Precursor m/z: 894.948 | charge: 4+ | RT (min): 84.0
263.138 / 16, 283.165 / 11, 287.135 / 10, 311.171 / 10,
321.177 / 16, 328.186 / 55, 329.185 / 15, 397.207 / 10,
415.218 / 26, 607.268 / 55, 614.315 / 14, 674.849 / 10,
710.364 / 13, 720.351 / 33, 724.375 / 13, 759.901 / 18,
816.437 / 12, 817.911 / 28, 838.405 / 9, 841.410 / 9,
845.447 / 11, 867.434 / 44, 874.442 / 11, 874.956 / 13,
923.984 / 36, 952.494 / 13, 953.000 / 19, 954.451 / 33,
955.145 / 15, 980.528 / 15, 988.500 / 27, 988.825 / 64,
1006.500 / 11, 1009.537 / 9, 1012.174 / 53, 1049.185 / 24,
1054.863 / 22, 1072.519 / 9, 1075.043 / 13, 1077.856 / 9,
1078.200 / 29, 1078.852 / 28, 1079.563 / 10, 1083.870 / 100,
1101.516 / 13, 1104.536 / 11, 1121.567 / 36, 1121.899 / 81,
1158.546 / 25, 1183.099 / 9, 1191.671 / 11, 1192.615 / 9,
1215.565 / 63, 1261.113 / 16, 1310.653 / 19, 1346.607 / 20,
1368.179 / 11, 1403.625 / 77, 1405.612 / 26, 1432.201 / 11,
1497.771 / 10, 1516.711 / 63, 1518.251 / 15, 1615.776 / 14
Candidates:
* DVISQATEIVSARPEVEHVLGMGGFSFLGNDSSK, confident, 99%
Monoisotopic mass: 3575.7566 Da
Bonds covered: 19 of 33
Observed mass: 3575.763 Da
Ion assignments:
263.138 / 16 unknown, 283.165 / 11 unknown, 287.135 / 10 SQA internal, 311.171 / 10 ISQ-H2O internal,
321.177 / 16 y3, 328.186 / 55 b3, 329.185 / 15 ISQ internal, 397.207 / 10 b4-H2O,
415.218 / 26 b4, 607.268 / 55 y6, 614.315 / 14 b6, 674.849 / 10 unknown,
710.364 / 13 unknown, 720.351 / 33 y7, 724.375 / 13 unknown, 759.901 / 18 unknown,
816.437 / 12 unknown, 817.911 / 28 unknown, 838.405 / 9 unknown, 841.410 / 9 unknown,
845.447 / 11 unknown, 867.434 / 44 y8, 874.442 / 11 unknown, 874.956 / 13 unknown,
923.984 / 36 unknown, 952.494 / 13 unknown, 953.000 / 19 unknown, 954.451 / 33 y9,
955.145 / 15 unknown, 980.528 / 15 unknown, 988.500 / 27 y28(3+), 988.825 / 64 unknown,
1006.500 / 11 unknown, 1009.537 / 9 unknown, 1012.174 / 53 y29(3+), 1049.185 / 24 unknown,
1054.863 / 22 y30(3+), 1072.519 / 9 unknown, 1075.043 / 13 unknown, 1077.856 / 9 unknown,
1078.200 / 29 unknown, 1078.852 / 28 unknown, 1079.563 / 10 unknown, 1083.870 / 100 y31(3+),
1101.516 / 13 y10, 1104.536 / 11 unknown, 1121.567 / 36 y32(3+), 1121.899 / 81 y32(3+) M+1,
1158.546 / 25 y11, 1183.099 / 9 unknown, 1191.671 / 11 unknown, 1192.615 / 9 unknown,
1215.565 / 63 y12, 1261.113 / 16 y24(2+), 1310.653 / 19 y25(2+), 1346.607 / 20 y13,
1368.179 / 11 unknown, 1403.625 / 77 y14, 1405.612 / 26 unknown, 1432.201 / 11 unknown,
1497.771 / 10 unknown, 1516.711 / 63 y15, 1518.251 / 15 unknown, 1615.776 / 14 y16

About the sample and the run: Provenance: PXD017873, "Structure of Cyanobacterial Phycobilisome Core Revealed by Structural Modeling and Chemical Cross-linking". The sample was obtained from Synechocystis sp. PCC 6803 substr. GT-S. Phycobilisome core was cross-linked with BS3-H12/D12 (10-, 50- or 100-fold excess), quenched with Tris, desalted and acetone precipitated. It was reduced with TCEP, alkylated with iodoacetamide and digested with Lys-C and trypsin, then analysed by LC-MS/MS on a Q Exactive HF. The peptides come from proteins digested with trypsin. Tandem mass spectra were obtained on Q Exactive HF.